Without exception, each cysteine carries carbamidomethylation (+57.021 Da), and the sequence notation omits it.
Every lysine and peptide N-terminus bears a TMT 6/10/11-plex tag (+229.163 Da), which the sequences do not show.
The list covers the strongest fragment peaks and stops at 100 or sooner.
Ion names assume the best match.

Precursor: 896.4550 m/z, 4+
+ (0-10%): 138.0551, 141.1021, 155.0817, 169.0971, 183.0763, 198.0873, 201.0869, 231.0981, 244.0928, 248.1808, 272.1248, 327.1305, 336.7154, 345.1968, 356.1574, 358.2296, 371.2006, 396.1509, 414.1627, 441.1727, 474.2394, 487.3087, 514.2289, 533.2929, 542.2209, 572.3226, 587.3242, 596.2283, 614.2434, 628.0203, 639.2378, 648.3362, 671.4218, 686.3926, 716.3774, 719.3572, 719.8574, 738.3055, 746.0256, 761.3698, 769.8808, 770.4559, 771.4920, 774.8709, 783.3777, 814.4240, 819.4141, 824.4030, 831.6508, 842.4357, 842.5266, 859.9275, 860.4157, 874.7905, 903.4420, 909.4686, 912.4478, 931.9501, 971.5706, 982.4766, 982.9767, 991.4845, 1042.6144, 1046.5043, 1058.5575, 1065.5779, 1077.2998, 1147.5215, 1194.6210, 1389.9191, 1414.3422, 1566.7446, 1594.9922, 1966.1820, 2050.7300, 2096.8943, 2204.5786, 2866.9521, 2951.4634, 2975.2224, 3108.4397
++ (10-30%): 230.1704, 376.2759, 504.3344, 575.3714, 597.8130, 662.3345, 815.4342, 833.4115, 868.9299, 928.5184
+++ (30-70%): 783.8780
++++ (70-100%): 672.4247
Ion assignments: y1 at 376.2759, y2 at 504.3344, y3 at 575.3714, y4 at 672.4247, y4^2 at 336.7154, y5 at 771.4920, y6 at 842.5266, y7 at 971.5706, y8 at 1042.6144, b1 at 345.1968, b2 at 474.2394, b3 at 587.3242, b4 at 686.3926, b5 at 815.4342, b6 at 928.5184, b7 at 1065.5779, b7^2 at 533.2929, b8 at 1194.6210, b8^2 at 597.8130, b9^2 at 662.3345, b10^2 at 719.3572, b11 at 1566.7446, b11^2 at 783.8780, b12^2 at 833.4115, b13^2 at 868.9299, b14^2 at 912.4478, b16^2 at 991.4845, y2-17 at 487.3087, b11-18^2 at 774.8709, b12-18^2 at 824.4030, b13-18^2 at 859.9275, b13-17^2 at 860.4157, b14-18^2 at 903.4420, b15-18^2 at 931.9501, b16-18^2 at 982.4766, b16-17^2 at 982.9767, b17-18^2 at 1046.5043, internal PA-28 at 141.1021, internal PA at 169.0971, internal EA-18 at 183.0763, internal EA at 201.0869, internal TE at 231.0981, internal EN at 244.0928, internal AEA at 272.1248, internal HEE at 396.1509, whole tag at 230.1704, b10^2 iso1 at 719.8574
Peptide candidates:
  DEIVEIHEENEVASGTQSGGTEAEAVPAQK	99%
Monoisotopic mass: 3581.7739 Da; Source protein: A-kinase anchor protein 12 (AKAP12, Q02952); Protein's organism: Homo sapiens; Precursor neutral mass: 3581.791 Da; Residues whose order the peaks leave open: G15-T16, Q17-E22

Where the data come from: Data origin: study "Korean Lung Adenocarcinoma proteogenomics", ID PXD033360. The sample is from Homo sapiens. The sample: material: lung tissue; clinical group: never-smoker lung adenocarcinoma without EGFR or ALK alteration; extract: tryptic peptides, high-pH reversed-phase fraction, global proteome; fraction: 22. Digestion protease: trypsin. Data were collected with HCD fragmentation on Q Exactive.